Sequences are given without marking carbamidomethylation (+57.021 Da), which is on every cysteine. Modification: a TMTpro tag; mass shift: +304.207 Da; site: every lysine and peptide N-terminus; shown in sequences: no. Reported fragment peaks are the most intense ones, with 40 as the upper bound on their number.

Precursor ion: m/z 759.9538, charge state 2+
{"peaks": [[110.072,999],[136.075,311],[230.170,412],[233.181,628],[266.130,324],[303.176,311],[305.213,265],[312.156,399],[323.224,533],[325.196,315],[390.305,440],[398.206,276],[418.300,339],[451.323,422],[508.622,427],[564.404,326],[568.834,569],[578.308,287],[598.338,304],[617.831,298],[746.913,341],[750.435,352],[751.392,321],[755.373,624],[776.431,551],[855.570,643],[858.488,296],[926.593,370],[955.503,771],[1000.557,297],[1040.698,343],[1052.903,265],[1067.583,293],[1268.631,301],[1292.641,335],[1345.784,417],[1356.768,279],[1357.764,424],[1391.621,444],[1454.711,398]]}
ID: ITGTYDLK - strong, 95%
Mods: only the fixed ones
Elemental formula: C57[13C]14H117N11[15N]4O20
Calculated monoisotopic mass: 1517.8950 Da
Precursor error: -1.3 ppm
Matched intensity: 20%
Protein's organism: Homo sapiens
Cleavage: one end was not made by the enzyme
Residues whose order the peaks leave open: G3-D6
Interpreted peaks: 136.075 (Imm-Y), 305.213 (cleaved tag), 390.305 (a1), 418.300 (b1), 451.323 (y1), 564.404 (y2), 955.503 (b6), 1000.557 (y6)

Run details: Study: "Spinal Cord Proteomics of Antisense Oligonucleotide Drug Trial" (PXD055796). The origin of the sample is Homo sapiens. Sample details: run type: fraction series; material: spinal cord tissue; extract: high-pH reversed-phase peptide fraction; fraction: 06. Proteins were proteolysed with trypsin. Spectra were recorded on Orbitrap Astral using HCD fragmentation.